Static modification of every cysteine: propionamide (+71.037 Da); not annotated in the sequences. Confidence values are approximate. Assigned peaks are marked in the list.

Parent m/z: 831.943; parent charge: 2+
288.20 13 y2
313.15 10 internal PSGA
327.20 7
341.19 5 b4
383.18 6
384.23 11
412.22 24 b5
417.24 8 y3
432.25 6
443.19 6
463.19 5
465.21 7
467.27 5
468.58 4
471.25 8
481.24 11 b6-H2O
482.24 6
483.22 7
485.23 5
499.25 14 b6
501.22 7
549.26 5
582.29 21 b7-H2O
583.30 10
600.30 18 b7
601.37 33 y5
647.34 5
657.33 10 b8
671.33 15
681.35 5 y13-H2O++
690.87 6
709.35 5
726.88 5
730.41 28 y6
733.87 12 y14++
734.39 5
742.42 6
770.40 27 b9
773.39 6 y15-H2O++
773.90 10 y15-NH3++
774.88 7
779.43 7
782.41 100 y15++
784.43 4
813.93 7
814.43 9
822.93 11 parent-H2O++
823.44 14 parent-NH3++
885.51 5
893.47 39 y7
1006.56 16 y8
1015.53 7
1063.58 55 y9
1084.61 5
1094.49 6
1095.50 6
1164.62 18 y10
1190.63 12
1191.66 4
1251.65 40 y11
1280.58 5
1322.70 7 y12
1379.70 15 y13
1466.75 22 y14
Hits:
1. VPSGASTGIYEALELR - 0.99
Theoretical neutral mass: 1661.8625 Da; Backbone bonds with an ion: 13 of 15; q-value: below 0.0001; Neutral mass: 1661.871 Da; Order not shown by the fragments: A12-L13, L15-R16

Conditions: Origin (species): Homo sapiens. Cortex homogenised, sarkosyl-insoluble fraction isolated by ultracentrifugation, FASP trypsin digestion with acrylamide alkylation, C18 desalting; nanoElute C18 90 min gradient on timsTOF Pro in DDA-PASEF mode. Recorded for this sample: material: cerebral cortex; clinical group: chronic traumatic encephalopathy; extract: sarkosyl-insoluble fraction. The enzyme used for digestion was trypsin. Acquisition was done on timsTOF Pro.